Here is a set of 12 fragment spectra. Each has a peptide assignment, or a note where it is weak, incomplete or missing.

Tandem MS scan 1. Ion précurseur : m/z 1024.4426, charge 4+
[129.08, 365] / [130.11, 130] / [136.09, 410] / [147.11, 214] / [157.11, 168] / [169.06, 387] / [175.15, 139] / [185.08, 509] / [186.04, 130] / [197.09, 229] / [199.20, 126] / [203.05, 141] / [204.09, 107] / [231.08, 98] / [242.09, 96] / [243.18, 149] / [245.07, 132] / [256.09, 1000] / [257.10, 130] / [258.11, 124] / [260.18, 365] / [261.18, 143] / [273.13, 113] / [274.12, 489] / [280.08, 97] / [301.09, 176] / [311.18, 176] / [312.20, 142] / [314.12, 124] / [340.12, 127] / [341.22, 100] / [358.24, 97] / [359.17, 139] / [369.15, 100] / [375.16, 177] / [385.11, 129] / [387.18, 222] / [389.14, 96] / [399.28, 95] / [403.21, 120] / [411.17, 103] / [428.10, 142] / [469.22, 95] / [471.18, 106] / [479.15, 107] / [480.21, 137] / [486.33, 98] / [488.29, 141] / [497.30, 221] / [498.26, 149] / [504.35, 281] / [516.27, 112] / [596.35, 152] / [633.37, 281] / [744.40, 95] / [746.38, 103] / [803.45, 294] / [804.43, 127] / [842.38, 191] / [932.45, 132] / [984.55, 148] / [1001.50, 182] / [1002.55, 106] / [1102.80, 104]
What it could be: no confident match

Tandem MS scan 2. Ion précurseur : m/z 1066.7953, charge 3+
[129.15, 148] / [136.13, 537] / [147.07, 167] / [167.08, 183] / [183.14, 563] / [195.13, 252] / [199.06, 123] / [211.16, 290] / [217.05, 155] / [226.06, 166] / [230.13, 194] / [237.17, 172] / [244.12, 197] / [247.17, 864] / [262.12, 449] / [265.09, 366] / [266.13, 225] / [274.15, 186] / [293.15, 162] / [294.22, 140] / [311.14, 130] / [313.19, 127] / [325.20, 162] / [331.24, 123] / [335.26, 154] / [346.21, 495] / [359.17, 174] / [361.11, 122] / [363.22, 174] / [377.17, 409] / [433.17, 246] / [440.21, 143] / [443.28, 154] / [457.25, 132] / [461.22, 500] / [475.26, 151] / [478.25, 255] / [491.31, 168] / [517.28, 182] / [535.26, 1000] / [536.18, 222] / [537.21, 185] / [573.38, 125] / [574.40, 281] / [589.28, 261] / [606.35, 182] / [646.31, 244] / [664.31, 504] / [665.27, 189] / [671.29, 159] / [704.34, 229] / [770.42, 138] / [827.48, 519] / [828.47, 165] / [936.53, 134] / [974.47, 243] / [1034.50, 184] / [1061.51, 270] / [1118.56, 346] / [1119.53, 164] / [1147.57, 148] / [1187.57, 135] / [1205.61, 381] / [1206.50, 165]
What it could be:
1. YTVPLPS[Phospho]PVQDSENLSGESGSFYEGTDDK | 50%
2. YTVPLPSPVQDSENLS[Phospho]GESGSFYEGTDDK | 35%
3. YTVPLPSPVQDS[Phospho]ENLSGESGSFYEGTDDK | 5%
Protein: Microtubule-associated protein 2 (Map2, P20357)
Matched peaks for the leading candidate: 147.07 = y1; 262.12 = y2; 377.17 = y3; 478.25 = y4; 535.26 = y5; 664.31 = y6; 827.48 = y7; 974.47 = y8; 1061.51 = y9; 1118.56 = y10; 1205.61 = y11; 265.09 = b2; 461.22 = b4; 574.40 = b5; 671.29 = b6; 1034.50 = b9; 129.15 = y1-H2O; 244.12 = y2-H2O; 359.17 = y3-H2O; 517.28 = y5-H2O; 646.31 = y6-H2O; 247.17 = b2-H2O; 346.21 = b3-H2O; 443.28 = b4-H2O; 936.53 = b9-H3PO4; 237.17 = a2; 136.13 = imm Y; 536.18 = y5 13C; 665.27 = y6 13C; 828.47 = y7 13C; 1119.53 = y10 13C; 1206.50 = y11 13C

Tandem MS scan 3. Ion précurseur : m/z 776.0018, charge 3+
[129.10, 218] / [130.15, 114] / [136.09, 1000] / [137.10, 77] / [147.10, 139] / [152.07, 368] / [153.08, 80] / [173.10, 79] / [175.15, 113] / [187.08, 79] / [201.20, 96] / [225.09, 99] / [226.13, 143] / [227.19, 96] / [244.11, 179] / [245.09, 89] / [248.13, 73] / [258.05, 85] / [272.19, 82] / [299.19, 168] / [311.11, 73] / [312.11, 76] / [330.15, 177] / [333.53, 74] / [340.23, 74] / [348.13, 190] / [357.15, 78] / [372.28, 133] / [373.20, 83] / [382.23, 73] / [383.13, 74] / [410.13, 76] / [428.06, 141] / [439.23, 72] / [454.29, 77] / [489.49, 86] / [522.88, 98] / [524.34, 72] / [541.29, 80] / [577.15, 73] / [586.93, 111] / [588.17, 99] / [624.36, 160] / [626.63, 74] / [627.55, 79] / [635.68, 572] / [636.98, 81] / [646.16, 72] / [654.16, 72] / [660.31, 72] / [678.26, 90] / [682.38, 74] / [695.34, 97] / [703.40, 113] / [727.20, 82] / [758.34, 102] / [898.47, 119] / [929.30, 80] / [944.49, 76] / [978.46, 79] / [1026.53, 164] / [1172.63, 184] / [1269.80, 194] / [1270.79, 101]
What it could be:
1. GDSDNSSS[Phospho]QVPPMLQDTDKPK | 30%
2. GDS[Phospho]DNSSSQVPPMLQDTDKPK | 25%
3. GDSDNS[Phospho]SSQVPPMLQDTDKPK | 20%
4. GDSDNSS[Phospho]SQVPPMLQDTDKPK | 20%
Protein: Protein LYRIC (Mtdh, Q80WJ7)
Matched peaks for the leading candidate: 147.10 = y1; 244.11 = y2; 372.28 = y3; 703.40 = y6; 944.49 = y8; 1172.63 = y10; 586.93 = y10²⁺; 1269.80 = y11; 635.68 = y11²⁺; 173.10 = b2; 129.10 = y1-H2O; 226.13 = y2-H2O; 357.15 = b4-H2O; 646.16 = b7-NH3; 1270.79 = y11 13C

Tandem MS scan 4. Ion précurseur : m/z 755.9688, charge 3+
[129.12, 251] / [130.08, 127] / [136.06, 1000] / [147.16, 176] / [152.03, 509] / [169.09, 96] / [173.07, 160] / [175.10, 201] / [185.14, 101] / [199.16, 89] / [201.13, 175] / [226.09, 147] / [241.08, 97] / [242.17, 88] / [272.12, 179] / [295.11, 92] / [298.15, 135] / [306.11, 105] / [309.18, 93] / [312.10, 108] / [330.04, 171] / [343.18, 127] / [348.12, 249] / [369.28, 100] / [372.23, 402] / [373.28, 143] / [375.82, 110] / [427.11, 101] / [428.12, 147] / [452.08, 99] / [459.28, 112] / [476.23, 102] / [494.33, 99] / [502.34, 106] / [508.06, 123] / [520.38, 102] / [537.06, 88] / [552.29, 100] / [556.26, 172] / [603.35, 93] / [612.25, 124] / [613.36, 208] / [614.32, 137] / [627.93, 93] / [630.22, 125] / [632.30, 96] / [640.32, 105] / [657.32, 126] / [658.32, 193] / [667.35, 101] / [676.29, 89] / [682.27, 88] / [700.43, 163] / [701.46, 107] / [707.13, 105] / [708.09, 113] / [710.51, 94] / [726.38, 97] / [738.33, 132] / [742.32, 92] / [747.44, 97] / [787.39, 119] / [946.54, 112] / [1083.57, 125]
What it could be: no peptide assigned

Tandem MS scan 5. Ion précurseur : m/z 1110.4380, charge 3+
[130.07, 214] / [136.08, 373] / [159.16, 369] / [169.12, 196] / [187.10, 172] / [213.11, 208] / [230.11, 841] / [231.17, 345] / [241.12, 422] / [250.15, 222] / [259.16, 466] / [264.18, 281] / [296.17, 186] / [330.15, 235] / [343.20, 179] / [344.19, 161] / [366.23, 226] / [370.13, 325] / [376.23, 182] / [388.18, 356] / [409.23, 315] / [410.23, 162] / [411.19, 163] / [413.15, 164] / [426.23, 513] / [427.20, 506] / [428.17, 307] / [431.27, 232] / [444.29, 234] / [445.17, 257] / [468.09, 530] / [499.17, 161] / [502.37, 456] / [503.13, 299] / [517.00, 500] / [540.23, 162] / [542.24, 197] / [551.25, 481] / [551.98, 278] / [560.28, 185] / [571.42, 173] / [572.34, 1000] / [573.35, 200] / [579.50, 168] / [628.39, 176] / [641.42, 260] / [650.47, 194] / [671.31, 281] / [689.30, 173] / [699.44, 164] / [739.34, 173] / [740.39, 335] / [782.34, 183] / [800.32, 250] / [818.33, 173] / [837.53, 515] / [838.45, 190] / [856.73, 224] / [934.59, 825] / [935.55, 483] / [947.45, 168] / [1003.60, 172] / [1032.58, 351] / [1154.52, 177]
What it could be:
1. EEEWDEEEEEESDVPAPTS[Phospho]PPVS[Phospho]PVNSR | 90%
2. EEEWDEEEEEESDVPAPT[Phospho]SPPVS[Phospho]PVNSR | 5%
Precursor mass error: +1.9 ppm; Cleavages seen: 11 of 27; Protein: Huntingtin (Htt, P42859); Order not fixed by the main ion series: W4-D5, E8-A16, P17-S19, P24-V25, N26-R28
Matched peaks for the leading candidate: 376.23 = y3; 572.34 = y5; 739.34 = y6; 838.45 = y7; 1032.58 = y9; 517.00 = y9²⁺; 699.44 = y12²⁺; 259.16 = b2; 388.18 = b3; 689.30 = b5; 818.33 = b6; 947.45 = b7; 641.42 = y6-H3PO4; 740.39 = y7-H3PO4; 837.53 = y8-H3PO4; 650.47 = y12-H3PO4²⁺; 241.12 = b2-H2O; 671.31 = b5-H2O; 800.32 = b6-H2O; 370.13 = b3-H2O or y6²⁺; 159.16 = imm W; 573.35 = y5 13C

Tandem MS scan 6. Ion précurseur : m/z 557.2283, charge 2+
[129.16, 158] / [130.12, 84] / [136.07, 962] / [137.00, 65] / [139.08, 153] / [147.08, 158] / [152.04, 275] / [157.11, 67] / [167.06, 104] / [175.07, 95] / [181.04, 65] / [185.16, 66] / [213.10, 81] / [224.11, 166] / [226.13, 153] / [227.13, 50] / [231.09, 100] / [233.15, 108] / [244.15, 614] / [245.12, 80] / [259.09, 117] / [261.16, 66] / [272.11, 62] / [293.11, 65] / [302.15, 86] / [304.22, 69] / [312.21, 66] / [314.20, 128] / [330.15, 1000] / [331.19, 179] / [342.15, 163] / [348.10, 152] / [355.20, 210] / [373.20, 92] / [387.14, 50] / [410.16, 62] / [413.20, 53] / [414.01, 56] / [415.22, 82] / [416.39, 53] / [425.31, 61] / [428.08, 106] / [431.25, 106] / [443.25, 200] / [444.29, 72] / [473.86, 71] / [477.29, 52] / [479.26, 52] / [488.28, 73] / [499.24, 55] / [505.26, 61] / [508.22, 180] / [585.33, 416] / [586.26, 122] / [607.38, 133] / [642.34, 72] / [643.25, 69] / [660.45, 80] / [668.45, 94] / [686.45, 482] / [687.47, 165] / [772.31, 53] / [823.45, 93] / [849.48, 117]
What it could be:
1. S[Phospho]PYTPDEPK | 99%
Precursor mass error: -0.6 ppm; Cleavages seen: 8 of 8; Protein: Amyloid-beta A4 precursor protein-binding family A member 1 (Apba1, B2RUJ5); Order not fixed by the main ion series: none
Matched peaks: 147.08 = y1; 244.15 = y2; 373.20 = y3; 488.28 = y4; 585.33 = y5; 686.45 = y6; 849.48 = y7; 425.31 = y7²⁺; 473.86 = y8²⁺; 428.08 = b3; 129.16 = y1-H2O; 226.13 = y2-H2O; 355.20 = y3-H2O; 668.45 = y6-H2O; 167.06 = b2-H3PO4; 330.15 = b3-H3PO4; 410.16 = b3-H2O; 431.25 = b4-H3PO4; 772.31 = b7-H3PO4; 508.22 = precursor-H3PO4²⁺; 136.07 = imm Y; 586.26 = y5 13C; 687.47 = y6 13C

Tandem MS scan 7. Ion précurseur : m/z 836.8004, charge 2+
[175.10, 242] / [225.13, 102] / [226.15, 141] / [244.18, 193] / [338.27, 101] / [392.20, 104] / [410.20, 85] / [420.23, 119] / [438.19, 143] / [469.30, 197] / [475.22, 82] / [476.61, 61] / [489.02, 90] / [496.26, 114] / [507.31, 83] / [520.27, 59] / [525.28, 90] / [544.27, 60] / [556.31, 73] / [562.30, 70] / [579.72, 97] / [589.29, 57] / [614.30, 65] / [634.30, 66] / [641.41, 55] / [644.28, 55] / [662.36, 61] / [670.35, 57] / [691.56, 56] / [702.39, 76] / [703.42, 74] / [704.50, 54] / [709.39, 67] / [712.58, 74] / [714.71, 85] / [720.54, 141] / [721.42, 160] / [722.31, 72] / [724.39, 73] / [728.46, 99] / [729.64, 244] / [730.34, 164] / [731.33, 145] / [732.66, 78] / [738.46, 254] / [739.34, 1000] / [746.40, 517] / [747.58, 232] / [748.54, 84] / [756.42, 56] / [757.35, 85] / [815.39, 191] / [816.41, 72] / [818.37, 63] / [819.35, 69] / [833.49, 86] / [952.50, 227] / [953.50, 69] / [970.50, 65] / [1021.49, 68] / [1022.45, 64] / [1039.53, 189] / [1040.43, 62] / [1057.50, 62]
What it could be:
1. S[Phospho]SGSHSHS[Phospho]PSSHYR | 25%
2. S[Phospho]SGSHS[Phospho]HSPSSHYR | 15%
3. SSGS[Phospho]HSHS[Phospho]PSSHYR | 15%
4. SS[Phospho]GSHSHS[Phospho]PSSHYR | 10%
Matched peaks for the leading candidate: 175.10 = y1; 338.27 = y2; 475.22 = y3; 562.30 = y4; 746.40 = y6; 544.27 = y4-H2O; 728.46 = y6-H2O; 815.39 = y7-H3PO4; 952.50 = y8-H3PO4; 1039.53 = y9-H3PO4; 520.27 = y9-H3PO4²⁺; 438.19 = b5-H3PO4; 525.28 = b6-H3PO4; 662.36 = b7-H3PO4; 507.31 = b10-H3PO4²⁺; 747.58 = y6 13C; 816.41 = y7-H3PO4 13C; 953.50 = y8-H3PO4 13C; 1040.43 = y9-H3PO4 13C

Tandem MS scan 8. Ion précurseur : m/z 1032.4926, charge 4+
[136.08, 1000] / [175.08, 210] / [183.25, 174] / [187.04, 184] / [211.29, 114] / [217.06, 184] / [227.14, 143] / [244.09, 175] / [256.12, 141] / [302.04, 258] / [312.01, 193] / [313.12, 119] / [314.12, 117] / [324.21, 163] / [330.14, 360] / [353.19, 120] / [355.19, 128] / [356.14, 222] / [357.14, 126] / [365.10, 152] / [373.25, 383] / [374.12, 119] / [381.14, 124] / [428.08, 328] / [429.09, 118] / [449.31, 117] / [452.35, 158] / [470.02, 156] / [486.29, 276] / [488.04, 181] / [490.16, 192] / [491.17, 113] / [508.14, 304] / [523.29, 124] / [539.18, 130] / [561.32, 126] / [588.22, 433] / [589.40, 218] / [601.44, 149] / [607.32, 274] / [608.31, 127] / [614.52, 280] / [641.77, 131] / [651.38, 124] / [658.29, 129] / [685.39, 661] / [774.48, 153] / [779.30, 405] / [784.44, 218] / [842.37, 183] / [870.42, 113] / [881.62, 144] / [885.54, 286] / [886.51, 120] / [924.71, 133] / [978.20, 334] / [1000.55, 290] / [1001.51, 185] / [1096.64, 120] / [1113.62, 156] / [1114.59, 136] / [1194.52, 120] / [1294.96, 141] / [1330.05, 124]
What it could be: not identified

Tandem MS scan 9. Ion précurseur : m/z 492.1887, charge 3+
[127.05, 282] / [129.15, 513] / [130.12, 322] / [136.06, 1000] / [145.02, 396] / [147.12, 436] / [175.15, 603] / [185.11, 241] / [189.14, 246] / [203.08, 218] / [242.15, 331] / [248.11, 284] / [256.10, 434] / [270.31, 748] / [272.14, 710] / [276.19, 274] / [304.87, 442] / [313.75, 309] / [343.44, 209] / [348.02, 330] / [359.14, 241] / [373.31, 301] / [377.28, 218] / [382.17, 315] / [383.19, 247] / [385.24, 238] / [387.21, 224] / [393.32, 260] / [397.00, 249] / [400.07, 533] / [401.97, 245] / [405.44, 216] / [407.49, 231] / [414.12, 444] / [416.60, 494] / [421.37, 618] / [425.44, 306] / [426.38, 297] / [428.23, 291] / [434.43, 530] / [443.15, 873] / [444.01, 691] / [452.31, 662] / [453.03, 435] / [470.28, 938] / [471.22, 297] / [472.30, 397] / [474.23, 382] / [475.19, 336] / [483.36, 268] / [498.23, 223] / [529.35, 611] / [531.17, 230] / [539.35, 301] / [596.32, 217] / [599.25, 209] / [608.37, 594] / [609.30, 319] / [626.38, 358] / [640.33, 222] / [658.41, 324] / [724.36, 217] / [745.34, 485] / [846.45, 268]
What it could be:
1. SGS[Phospho]GEMTSEGSHTK | 70%
2. S[Phospho]GSGEMTSEGSHTK | 25%
Protein: Bridge-like lipid transfer protein family member 3B (Bltp3b, A2RSJ4)
Matched peaks for the leading candidate: 147.12 = y1; 248.11 = y2; 385.24 = y3; 472.30 = y4; 529.35 = y5; 658.41 = y6; 745.34 = y7; 373.31 = y7²⁺; 846.45 = y8; 145.02 = b2; 498.23 = b5; 129.15 = y1-H2O; 640.33 = y6-H2O; 127.05 = b2-H2O; 531.17 = b6-H3PO4

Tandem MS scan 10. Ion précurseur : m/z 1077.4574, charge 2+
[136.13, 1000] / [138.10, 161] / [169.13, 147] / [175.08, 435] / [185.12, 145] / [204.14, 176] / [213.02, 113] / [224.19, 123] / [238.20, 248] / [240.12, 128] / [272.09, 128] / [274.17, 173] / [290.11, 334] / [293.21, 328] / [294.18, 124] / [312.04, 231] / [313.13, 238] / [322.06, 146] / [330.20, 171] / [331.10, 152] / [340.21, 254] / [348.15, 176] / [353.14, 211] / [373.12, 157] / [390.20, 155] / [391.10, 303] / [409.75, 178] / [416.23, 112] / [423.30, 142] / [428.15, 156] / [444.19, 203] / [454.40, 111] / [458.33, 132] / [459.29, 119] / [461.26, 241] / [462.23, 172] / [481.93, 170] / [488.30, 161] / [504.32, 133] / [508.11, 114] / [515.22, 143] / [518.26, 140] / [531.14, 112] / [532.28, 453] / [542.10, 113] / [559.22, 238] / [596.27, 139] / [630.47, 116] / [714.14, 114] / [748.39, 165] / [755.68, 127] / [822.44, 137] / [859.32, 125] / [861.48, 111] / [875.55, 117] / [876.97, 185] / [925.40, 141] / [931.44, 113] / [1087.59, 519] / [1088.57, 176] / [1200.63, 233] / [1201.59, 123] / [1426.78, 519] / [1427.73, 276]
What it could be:
1. S[Phospho]PGS[Phospho]PAAPELPIETELDDR | 99%
Precursor mass error: +1.7 ppm; Cleavages seen: 8 of 18; Protein: Partitioning defective 3 homolog (Pard3, Q99NH2); Order not fixed by the main ion series: S1-G3, S4-A7, P8-E9, P11-E13, T14-E15, L16-D17
Matched peaks: 175.08 = y1; 290.11 = y2; 518.26 = y4; 748.39 = y6; 1087.59 = y9; 1200.63 = y10; 1426.78 = y12; 714.14 = y12²⁺; 322.06 = b3; 272.09 = y2-H2O; 224.19 = b3-H3PO4; 391.10 = b4-H3PO4; 488.30 = b5-H3PO4; 559.22 = b6-H3PO4; 1088.57 = y9 13C; 1201.59 = y10 13C; 1427.73 = y12 13C

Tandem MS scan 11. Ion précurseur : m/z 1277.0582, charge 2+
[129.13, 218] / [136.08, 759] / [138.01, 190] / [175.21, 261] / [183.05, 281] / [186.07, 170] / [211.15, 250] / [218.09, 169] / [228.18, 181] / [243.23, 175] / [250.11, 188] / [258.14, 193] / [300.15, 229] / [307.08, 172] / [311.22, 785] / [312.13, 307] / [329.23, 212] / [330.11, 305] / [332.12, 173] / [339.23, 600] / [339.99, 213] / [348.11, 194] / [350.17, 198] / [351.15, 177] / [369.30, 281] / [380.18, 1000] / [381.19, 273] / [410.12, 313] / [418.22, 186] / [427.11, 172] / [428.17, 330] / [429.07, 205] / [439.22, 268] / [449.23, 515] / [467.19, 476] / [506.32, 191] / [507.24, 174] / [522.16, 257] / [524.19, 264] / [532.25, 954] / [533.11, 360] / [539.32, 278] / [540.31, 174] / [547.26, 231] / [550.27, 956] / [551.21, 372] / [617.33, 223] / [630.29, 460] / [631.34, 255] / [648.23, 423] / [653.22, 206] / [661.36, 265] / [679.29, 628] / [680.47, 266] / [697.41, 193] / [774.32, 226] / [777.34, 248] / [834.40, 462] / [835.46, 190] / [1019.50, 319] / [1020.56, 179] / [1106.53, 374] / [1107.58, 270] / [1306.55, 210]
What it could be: no confident match

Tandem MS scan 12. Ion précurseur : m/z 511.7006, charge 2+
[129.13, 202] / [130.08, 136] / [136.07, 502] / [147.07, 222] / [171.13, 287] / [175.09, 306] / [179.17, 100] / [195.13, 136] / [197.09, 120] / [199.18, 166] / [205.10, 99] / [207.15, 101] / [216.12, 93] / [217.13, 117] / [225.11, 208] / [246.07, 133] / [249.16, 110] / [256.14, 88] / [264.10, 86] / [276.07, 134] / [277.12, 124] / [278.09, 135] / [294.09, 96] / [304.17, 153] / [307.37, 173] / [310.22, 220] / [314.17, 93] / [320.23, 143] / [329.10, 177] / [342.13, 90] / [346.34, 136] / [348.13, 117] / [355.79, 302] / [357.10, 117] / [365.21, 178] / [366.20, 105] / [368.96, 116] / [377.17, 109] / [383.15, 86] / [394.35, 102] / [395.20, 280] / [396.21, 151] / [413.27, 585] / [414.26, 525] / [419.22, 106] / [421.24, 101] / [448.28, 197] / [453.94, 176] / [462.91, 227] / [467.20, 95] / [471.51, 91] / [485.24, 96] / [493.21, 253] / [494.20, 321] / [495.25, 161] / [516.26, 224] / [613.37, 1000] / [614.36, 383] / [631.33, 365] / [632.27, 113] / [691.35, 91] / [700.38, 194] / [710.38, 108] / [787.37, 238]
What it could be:
1. HSS[Phospho]PTEER | 95%
Precursor mass error: +0.0 ppm; Cleavages seen: 4 of 7; Protein: Mitogen-activated protein kinase kinase kinase 4 (Map3k4, O08648); Order not fixed by the main ion series: H1-S2, P4-E6
Matched peaks: 175.09 = y1; 304.17 = y2; 631.33 = y5; 225.11 = b2; 700.38 = y6-H3PO4; 787.37 = y7-H3PO4; 207.15 = b2-H2O; 294.09 = b3-H3PO4; 197.09 = a2; 462.91 = precursor-H3PO4²⁺; 632.27 = y5 13C

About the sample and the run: The sample originates from Mus musculus. The peptides were measured on Orbitrap Fusion Lumos. Fragments were measured at unit resolution, so match them within 0.5 m/z.